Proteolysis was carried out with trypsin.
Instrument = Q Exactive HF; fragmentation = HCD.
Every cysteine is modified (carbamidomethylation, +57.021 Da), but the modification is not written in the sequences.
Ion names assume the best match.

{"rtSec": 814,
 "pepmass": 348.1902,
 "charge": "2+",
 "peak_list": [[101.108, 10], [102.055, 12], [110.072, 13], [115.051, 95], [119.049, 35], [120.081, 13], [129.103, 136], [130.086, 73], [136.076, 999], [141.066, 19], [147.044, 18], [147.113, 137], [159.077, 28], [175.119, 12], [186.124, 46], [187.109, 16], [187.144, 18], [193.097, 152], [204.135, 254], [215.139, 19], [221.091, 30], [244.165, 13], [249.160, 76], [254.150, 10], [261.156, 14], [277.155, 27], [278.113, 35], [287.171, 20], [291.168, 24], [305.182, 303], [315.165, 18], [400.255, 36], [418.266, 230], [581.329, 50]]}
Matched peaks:
147.113 y1 +K
204.135 y2 +G
305.182 y3 +T
418.266 y4 +L
581.329 y5 +Y
291.168 y5++
115.051 b2 +GG
278.113 b3 +Y
129.103 y1-H2O
130.086 y1-NH3
186.124 y2-H2O
187.109 y2-NH3
287.171 y3-H2O
400.255 y4-H2O
141.066 internal TG-H2O
159.077 internal TG
187.144 internal LT-CO
193.097 internal GY-CO
215.139 internal LT
221.091 internal GY
249.160 internal YL-CO
277.155 internal YL
101.108 immonium K
136.076 immonium Y
Proposed peptides:
  GGYLTGK (confidence 99%)
Modified residues: none; Elemental formula: C31H50N8O10; Precursor error: +1.2 ppm; Cleavages seen: 5 of 6; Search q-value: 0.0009